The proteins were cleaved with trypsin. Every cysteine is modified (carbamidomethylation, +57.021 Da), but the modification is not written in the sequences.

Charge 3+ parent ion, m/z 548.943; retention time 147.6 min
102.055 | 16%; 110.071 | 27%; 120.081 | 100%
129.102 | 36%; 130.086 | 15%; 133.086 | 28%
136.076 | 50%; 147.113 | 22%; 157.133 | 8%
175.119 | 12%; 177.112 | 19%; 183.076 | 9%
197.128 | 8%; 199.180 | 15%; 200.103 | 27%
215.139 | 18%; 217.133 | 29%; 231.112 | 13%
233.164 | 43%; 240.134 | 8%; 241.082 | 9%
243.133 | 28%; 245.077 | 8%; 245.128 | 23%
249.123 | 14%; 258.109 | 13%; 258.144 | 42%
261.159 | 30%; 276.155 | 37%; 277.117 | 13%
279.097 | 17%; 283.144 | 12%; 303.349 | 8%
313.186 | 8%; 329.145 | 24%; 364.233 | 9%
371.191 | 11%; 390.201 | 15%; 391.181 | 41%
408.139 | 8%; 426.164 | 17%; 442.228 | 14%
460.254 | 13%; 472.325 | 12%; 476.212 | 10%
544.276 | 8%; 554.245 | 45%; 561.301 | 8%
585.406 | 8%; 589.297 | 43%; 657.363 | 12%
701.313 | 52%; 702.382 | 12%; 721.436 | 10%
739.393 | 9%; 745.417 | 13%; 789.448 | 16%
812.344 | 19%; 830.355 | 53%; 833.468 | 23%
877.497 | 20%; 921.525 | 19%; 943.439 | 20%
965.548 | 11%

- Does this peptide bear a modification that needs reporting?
  Modifications to report: none.

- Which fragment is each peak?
  102.055 = E immonium; 120.081 = F immonium; 129.102 = y1-18; 130.086 = y1-17; 136.076 = Y immonium; 147.113 = y1; 200.103 = int(AQ); 215.139 = int(EL-28); 233.164 = a2; 243.133 = int(EL); 245.077 = int(DE); 249.123 = int(EF-28); 258.109 = int(QE); 258.144 = y2-18; 261.159 = b2; 276.155 = y2; 277.117 = int(EF); 279.097 = int(YD); 313.186 = int(IAQ); 329.145 = int(AQE); 371.191 = int(QEL); 390.201 = int(IEF); 391.181 = y3; 408.139 = int(YDE); 426.164 = int(FYD); 442.228 = int(IAQE); 460.254 = b4; 554.245 = y4; 561.301 = a5; 589.297 = b5; 701.313 = y5; 702.382 = b6; 812.344 = y6-18; 830.355 = y6; 943.439 = y7

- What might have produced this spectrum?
  FIAQELIEFYDEK (prob. 0.99)

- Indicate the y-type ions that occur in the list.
  y1, y2, y3, y4, y5, y6 and y7.

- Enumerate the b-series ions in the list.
  b2, b4, b5 and b6.

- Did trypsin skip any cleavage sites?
  The peptide contains none.